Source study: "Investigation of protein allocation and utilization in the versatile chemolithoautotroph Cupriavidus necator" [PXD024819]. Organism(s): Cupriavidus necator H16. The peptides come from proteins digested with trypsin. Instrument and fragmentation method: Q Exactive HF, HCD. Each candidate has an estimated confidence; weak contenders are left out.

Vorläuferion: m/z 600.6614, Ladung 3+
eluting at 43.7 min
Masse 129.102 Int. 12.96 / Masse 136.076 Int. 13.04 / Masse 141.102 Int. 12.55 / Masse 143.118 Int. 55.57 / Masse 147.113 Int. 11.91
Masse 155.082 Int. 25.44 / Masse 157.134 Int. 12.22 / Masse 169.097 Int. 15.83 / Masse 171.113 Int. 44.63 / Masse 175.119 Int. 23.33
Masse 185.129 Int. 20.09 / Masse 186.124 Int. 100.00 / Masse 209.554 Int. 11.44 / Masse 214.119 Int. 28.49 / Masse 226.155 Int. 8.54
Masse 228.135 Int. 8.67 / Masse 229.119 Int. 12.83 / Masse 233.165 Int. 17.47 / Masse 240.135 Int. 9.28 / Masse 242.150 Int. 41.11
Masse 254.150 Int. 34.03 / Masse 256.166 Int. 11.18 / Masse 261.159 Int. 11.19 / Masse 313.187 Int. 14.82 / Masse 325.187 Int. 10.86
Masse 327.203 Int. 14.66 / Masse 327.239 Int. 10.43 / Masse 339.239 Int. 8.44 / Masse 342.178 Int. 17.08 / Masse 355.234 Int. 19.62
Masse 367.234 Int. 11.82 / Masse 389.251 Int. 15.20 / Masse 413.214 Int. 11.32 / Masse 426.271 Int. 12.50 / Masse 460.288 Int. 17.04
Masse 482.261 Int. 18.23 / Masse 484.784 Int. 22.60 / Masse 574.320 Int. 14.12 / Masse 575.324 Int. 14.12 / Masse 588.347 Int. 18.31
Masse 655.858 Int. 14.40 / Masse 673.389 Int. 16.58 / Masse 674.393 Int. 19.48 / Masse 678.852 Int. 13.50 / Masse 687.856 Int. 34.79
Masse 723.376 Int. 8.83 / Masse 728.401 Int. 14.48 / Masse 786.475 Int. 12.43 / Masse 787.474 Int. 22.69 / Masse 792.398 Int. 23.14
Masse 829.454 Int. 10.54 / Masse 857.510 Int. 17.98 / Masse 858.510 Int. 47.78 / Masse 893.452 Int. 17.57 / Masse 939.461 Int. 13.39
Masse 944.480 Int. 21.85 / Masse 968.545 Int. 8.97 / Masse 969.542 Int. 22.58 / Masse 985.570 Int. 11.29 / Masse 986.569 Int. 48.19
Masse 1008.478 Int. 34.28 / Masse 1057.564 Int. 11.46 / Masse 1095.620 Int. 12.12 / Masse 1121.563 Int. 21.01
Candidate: AVALAPGVIDTGM(ox)QATIR - near certain, 99%
Molecular formula: C77H134N22O25S | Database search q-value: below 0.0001 | Protein's organism: Cupriavidus necator | Precursor neutral mass: 1798.962 Da | Stretches of unproven order: A1-V2, P6-V8, G12-M13, T16-I17
Identified fragments:
m/z 143.118: a2
m/z 171.113: b2
m/z 175.119: y1
m/z 186.124: y3-H2O++
m/z 242.150: b3
m/z 254.150: internal PGV
m/z 256.166: internal ALA
m/z 325.187: internal APGV
m/z 327.239: a4
m/z 355.234: b4
m/z 367.234: internal PGVI
m/z 389.251: y3
m/z 426.271: b5
m/z 460.288: y4
m/z 482.261: internal PGVID
m/z 588.347: y5
m/z 655.858: y13-CH4SO++
m/z 678.852: y13-H2O++
m/z 687.856: y13++
m/z 723.376: y14++
m/z 728.401: y7-CH4SO
m/z 792.398: y7
m/z 829.454: y8-CH4SO
m/z 893.452: y8
m/z 944.480: y9-CH4SO
m/z 1008.478: y9
m/z 1057.564: y10-CH4SO
m/z 1121.563: y10
Looks chimeric with: NVQALVENLAK/2 at m/z 599.84, with y1 147.113, b2 214.119, b3 342.178, b4 413.214, y5 574.320, y6 673.389, y7 786.475, y8 857.510, y9 985.570